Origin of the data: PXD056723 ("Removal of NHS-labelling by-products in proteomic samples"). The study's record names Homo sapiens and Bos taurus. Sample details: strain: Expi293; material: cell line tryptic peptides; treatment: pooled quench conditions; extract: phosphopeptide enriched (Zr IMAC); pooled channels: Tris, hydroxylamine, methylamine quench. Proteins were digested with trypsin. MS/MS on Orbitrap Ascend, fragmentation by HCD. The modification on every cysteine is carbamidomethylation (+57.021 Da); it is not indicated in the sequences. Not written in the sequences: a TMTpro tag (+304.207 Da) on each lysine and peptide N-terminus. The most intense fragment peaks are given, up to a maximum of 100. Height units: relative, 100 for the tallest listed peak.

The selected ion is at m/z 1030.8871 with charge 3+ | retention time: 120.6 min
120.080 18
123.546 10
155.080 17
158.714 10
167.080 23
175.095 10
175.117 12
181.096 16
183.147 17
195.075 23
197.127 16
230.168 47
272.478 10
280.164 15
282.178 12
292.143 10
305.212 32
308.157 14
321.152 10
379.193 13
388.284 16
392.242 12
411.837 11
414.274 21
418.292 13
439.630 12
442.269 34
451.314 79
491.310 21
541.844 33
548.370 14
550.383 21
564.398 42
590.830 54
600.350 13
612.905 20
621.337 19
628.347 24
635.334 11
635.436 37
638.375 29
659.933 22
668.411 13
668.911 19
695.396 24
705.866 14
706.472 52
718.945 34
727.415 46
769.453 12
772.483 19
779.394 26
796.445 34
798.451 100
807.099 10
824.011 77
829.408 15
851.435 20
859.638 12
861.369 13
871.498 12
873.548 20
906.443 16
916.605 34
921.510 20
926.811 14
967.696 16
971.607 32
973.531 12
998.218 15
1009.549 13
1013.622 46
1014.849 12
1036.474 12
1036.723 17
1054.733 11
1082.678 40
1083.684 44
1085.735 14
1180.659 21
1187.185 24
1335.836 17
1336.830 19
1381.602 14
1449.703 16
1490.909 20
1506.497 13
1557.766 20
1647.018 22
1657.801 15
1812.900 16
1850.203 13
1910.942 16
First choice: HWVAPGGPYSAETPGVPS(ph)PIAALK
P(correct): 0.90
Modified residues: phosphorylation on S18; Theoretical neutral mass: 3089.6237 Da; Mass error: +5.1 ppm; Share of listed intensity explained: 44%; Backbone bonds with an ion: 14 of 23; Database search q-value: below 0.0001; From protein: Interferon regulatory factor 2-binding protein 1 (IRF2BP1, Q8IU81); Organism: Homo sapiens; Measured neutral mass: 3089.639 Da; Residues the ladder does not order: P5-G7, P8-Y9, S10-T13, P14-G15, P17-S18, P19-I20
Identified fragments:
b_4 798.45
y_1 451.31
y_8++ 590.83
y_4 706.47
b_3 727.42
y_8-H3PO4 M+1 1083.68
y_2 564.40
y_8-H3PO4 1082.68
y_3 635.44
y_12-H3PO4++ 718.95
b_1 442.27
y_6 916.61
y_8-H3PO4++ 541.84
cleaved tag 305.21
b_2 628.35
a_1 414.27
y_8 1180.66
y_11-H3PO4++ M+1 668.91
y_11-H3PO4 M+1 1336.83
y_11-H3PO4 1335.84
b_16 1910.94
b_15++ 906.44
b_13 1657.80
p-H3PO4+++ 998.22
b_13++ 829.41
b_7 1009.55
y_11-H3PO4++ 668.41
a_2 600.35
int. PIA 282.18
b_9++ 635.33